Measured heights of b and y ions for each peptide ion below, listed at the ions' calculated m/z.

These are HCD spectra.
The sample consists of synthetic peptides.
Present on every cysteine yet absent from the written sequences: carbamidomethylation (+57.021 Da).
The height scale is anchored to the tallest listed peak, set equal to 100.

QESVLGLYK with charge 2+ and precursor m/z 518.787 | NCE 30
147.113	33 y1
258.108	13 b2
297.186	2 y5++
310.176	53 y2
345.140	3 b3
346.721	1 y6++
390.237	1 y7++
423.260	9 y3
444.209	1 b4
480.282	89 y4
593.366	100 y5
692.434	17 y6
779.466	63 y7
908.509	9 y8

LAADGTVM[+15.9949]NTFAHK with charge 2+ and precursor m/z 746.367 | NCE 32
147.113	48 y1
185.128	100 b2
256.166	17 b3
284.172	36 y2
355.209	25 y3
371.193	12 b4
529.262	19 b6
532.763	14 y9++
618.788	19 y11++
689.825	14 y13++
717.368	24 y6
864.403	46 y7
963.472	17 y8
1121.541	32 y10
1236.568	12 y11
1307.605	16 y12

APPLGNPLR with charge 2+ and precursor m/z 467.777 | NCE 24
169.097	38 b2
175.119	4 y1
266.150	4 b3
288.203	3 y2
335.206	1 y6++
379.234	3 b4
383.732	22 y7++
385.256	2 y3
432.259	62 y8++
436.255	1 b5
499.299	2 y4
550.298	1 b6
556.320	10 y5
669.404	5 y6
766.457	100 y7
863.510	1 y8

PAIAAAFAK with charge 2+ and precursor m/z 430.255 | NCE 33
147.113	17 y1
169.097	100 b2
218.150	25 y2
282.181	18 b3
346.211	1 y7++
353.218	10 b4
365.218	28 y3
424.255	6 b5
436.255	16 y4
495.293	9 b6
507.293	19 y5
578.330	41 y6
642.361	1 b7
691.414	35 y7
713.398	1 b8
762.451	34 y8

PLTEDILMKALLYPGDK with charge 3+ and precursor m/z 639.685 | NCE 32
147.113	20 y1
211.144	48 b2
262.140	6 y2
312.192	8 b3
416.214	93 y4
441.234	5 b4
502.792	10 y9++
556.261	20 b5
556.805	11 b10++
579.277	35 y5
669.345	16 b6
681.397	11 y12++
692.361	25 y6
738.910	11 y13++
782.429	22 b7
803.431	15 y14++
805.445	22 y7
853.955	100 y15++
876.483	42 y8
910.497	42 y16++
913.470	7 b8
1004.578	16 y9
1135.618	12 y10

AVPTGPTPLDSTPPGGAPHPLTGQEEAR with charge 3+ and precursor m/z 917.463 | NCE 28
171.113	18 b2
175.119	5 y1
246.156	11 y2
369.213	10 b4
426.235	13 b5
500.757	9 y9++
617.812	20 y11++
624.335	13 b7
710.352	11 y14++
758.879	7 y15++
790.369	10 y7
807.405	100 y16++
857.929	18 y17++
901.445	29 y18++
958.958	24 y19++
1000.506	49 y9
1015.500	6 y20++
1064.027	71 y21++
1114.551	6 y22++
1137.565	11 y10
1137.579	11 b12
1163.077	26 y23++
1191.588	21 y24++
1234.617	14 y11
1234.631	14 b13
1242.112	9 y25++
1290.638	10 y26++
1516.750	8 y15
1613.803	10 y16
1613.817	10 b18

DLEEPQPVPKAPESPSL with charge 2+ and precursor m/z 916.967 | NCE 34
132.102	3 y1
219.134	18 y2
229.118	66 b2
316.187	84 y3
358.161	41 b3
403.219	27 y4
463.253	3 y9++
487.203	18 b4
584.256	3 b5
629.314	53 y6
673.869	3 y13++
700.351	22 y7
712.315	5 b6
809.368	2 b7
828.446	4 y8
908.436	6 b8
925.499	100 y9
1024.567	4 y10
1121.620	59 y11
1204.621	3 b11
1346.731	12 y13

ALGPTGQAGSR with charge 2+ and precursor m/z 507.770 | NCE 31
175.119	8 y1
185.128	24 b2
242.150	11 b3
262.151	2 y2
319.172	11 y3
338.672	2 y7++
387.199	69 y8++
390.210	19 y4
415.709	87 y9++
472.251	8 y10++
518.268	10 y5
575.290	39 y6
676.337	34 y7
773.390	29 y8
830.411	100 y9